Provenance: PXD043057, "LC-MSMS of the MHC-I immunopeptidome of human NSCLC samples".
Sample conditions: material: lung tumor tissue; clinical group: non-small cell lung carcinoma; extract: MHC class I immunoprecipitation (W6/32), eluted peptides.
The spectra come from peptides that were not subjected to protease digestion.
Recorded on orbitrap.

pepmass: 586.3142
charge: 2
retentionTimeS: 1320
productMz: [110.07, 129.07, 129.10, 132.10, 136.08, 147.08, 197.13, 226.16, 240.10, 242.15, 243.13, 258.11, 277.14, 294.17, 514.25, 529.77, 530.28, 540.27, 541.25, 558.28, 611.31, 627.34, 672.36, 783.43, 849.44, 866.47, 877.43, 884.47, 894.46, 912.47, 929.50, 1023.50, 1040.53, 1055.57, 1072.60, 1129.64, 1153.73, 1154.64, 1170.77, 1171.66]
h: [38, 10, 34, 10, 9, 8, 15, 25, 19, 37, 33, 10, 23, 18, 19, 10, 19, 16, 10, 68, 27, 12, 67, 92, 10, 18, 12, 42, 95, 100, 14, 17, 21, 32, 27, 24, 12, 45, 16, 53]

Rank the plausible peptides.
HRYTPKEQL (99%)

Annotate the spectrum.
110.07,imm H
132.10,y1
136.08,imm Y
226.16,PK internal
240.10,EQ-18 internal
242.15,y2-18
243.13,y2-17
258.11,EQ internal
277.14,b2-17
294.17,b2
530.28,a4
540.27,b4-18
541.25,b4-17
558.28,b4
783.43,b6
884.47,a7
894.46,b7-18
912.47,b7
1023.50,b8-17
1040.53,b8